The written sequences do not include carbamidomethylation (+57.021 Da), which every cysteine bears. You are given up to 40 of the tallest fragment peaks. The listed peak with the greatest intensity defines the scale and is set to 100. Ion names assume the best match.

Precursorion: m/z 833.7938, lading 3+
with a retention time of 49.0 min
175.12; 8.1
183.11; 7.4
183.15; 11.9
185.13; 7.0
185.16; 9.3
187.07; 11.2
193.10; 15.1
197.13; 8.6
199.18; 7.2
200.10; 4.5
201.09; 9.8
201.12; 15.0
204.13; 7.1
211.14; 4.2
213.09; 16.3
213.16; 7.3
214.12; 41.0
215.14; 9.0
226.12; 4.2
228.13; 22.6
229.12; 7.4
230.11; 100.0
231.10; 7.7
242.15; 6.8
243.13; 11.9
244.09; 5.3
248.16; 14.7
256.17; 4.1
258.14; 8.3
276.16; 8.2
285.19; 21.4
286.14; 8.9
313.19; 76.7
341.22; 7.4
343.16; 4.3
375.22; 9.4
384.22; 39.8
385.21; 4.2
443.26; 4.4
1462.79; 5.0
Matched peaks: y2 = 276.16, y3 = 375.22, b2 = 214.12, b3 = 313.19, b4 = 384.22, y2-H2O = 258.14, a3 = 285.19, internal GVA = 228.13, internal AIG = 242.15, internal GLD = 286.14, internal GVAI = 341.22, internal GGLD = 343.16
Proposed peptide: (carb)-IGVAIGSGIGGLDLIETGHHALVEK (uncertain)

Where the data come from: Organism: Vibrio anguillarum. The study examines how the fish pathogen Vibrio anguillarum adapts its proteome to conditions mimicking vibriosis: growth phase, oxidative stress, iron limitation and exposure to salmon serum (complement). Cell pellets and secretomes were profiled by label-free proteomics. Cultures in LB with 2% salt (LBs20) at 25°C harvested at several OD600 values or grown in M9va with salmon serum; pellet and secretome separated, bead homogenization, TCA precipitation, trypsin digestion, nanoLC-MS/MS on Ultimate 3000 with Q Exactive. Proteolysis: trypsin. Spectra were recorded on Q Exactive using HCD fragmentation.